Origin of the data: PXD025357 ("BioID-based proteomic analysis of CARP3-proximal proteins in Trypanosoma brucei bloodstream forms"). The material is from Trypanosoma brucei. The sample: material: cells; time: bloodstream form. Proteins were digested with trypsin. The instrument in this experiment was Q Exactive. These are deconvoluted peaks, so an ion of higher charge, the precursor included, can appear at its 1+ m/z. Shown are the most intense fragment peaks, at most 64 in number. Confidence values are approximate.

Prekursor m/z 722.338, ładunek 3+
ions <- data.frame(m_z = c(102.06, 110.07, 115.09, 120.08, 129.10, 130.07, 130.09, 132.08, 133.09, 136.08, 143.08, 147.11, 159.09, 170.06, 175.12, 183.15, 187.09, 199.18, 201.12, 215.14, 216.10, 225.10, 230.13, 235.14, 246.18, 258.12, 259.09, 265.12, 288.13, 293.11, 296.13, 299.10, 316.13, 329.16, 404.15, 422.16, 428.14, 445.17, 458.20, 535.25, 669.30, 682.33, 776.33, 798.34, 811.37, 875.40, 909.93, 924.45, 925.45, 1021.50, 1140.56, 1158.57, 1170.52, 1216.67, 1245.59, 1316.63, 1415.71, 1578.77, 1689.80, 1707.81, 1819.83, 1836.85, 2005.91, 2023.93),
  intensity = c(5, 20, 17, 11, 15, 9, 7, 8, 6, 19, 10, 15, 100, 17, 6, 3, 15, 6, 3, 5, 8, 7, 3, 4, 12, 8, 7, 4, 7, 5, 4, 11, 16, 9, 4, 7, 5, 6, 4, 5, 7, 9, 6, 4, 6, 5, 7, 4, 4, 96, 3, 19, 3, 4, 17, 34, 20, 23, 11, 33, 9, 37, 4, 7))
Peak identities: imm(E) 102.06, imm(H) 110.07, a2 115.09, imm(F) 120.08, y1-H2O 129.10, y1-NH3 130.09, imm(Y) 136.08, b2 143.08, y1 147.11, imm(W) 159.09, SH internal 225.10, AW-CO internal 230.13, y2 246.18, AW internal 258.12, EE internal 259.09, EY-CO internal 265.12, WE-CO internal 288.13, EY internal 293.11, ASH internal 296.13, WE internal 316.13, b3 329.16, EEY-H2O internal 404.15, EEY internal 422.16, WEE internal 445.17, b4 458.20, y4 535.25, y5 682.33, PLEFC(+57.02)E internal 776.33, y6 811.37, y15-H2O++ 909.93, y7 924.45, y8 1021.50, y9-H2O 1140.56, y9 1158.57, y10 1245.59, y11 1316.63, y12 1415.71, y13 1578.77, y14-H2O 1689.80, y14 1707.81, y15-NH3 1819.83, y15 1836.85, y16-NH3 2005.91
Interpretation: AAWEEYVASHPLEFC(+57.02)EVK (99%)
Mods: carbamidomethylation on C15
Elemental formula: C99H141N23O30S
Theoretical neutral mass: 2163.9935 Da
Cleavages seen: 15 of 17
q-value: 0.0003
From protein: FYVE-type domain-containing protein (Tb09.211.1950, Q38DV9)
Protein positions: 174-191
Species: Trypanosoma brucei
Precursor neutral mass: 2163.992 Da
Order taken from the database: C15-E16